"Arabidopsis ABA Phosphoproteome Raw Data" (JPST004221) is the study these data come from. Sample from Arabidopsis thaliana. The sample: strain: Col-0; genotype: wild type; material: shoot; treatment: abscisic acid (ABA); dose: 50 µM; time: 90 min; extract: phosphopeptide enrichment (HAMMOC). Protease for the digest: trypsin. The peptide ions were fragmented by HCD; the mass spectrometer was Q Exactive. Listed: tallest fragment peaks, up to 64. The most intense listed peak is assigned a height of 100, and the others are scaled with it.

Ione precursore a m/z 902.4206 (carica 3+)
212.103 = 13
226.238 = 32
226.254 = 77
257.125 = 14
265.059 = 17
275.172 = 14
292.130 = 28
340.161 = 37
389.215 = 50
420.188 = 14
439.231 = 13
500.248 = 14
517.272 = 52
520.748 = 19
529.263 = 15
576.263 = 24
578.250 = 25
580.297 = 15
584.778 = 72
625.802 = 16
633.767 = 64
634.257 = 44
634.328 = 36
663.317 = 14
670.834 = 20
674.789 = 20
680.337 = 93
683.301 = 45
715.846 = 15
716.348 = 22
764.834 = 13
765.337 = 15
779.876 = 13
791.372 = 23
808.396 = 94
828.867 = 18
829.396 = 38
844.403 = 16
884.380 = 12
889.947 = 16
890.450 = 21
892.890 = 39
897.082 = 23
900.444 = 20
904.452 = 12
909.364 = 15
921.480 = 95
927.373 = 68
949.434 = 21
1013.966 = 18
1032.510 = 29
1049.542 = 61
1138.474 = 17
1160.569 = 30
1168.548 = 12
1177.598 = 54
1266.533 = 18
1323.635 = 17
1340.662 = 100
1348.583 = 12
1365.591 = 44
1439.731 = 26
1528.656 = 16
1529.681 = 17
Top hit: S[Phospho]PSPNHLNPNQVYQQLQYQNQK
Estimated probability: 55%
Lower-ranked matches: SPS[Phospho]PNHLNPNQVYQQLQYQNQK (confidence 40%)
Neutral mass: 2704.240 Da
Peaks accounted for (best match): 275.17: y2; 389.22: y3; 517.27: y4; 680.34: y5; 808.40: y6; 921.48: y7; 1049.54: y8; 1177.60: y9; 1340.66: y10; 670.83: y10(2+); 1439.73: y11; 889.95: y14(2+); 265.06: b2; 927.37: b8; 1138.47: b10; 1266.53: b11; 633.77: b11(2+); 1365.59: b12; 683.30: b12(2+); 1528.66: b13; 764.83: b13(2+); 828.87: b14(2+); 892.89: b15(2+); 949.43: b16(2+); 500.25: y4-17; 663.32: y5-17; 791.37: y6-17; 904.45: y7-17; 1032.51: y8-17; 1160.57: y9-17; 1323.64: y10-17; 829.40: b8-98; 909.36: b8-18; 520.75: b10-98(2+); 1168.55: b11-98; 584.78: b11-98(2+); 674.79: b12-17(2+); 715.85: b13-98(2+); 779.88: b14-98(2+); 884.38: b15-17(2+); 900.44: b16-98(2+); 212.10: int PN; 257.13: int QQ; 292.13: int YQ; 340.16: int PNQ; 420.19: int YQQ; 439.23: int LNPN; 716.35: b13-98(2+) iso1; 765.34: b13(2+) iso1; 890.45: y14(2+) iso1